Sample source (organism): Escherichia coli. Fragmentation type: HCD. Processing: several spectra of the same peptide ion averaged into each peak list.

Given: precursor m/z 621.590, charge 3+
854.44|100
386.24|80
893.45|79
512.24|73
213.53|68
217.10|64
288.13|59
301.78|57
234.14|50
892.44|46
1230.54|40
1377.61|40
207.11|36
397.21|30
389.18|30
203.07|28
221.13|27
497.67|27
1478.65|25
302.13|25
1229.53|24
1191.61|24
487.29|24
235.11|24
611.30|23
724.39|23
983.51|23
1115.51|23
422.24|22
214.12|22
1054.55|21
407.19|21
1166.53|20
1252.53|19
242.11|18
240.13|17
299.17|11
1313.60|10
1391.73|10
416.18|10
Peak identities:
* 217.10 = b2-H3PO4
* 234.14 = y2
* 288.13 = b3-H3PO4
* 389.18 = b4-H3PO4
* 397.21 = y3
* 512.24 = y4
* 611.30 = y5
* 724.39 = y6
* 1229.53 = y10
Sequences that fit:
1. FS[+79.9663]ATFDDQM[+15.9949]LVDYSK (60%)
2. FSAT[+79.9663]FDDQM[+15.9949]LVDYSK (35%)
Same sequence; the site is what is uncertain.
Protein match: Glucose-6-phosphate isomerase (pgi, P0A6T1); Protein's organism: Escherichia coli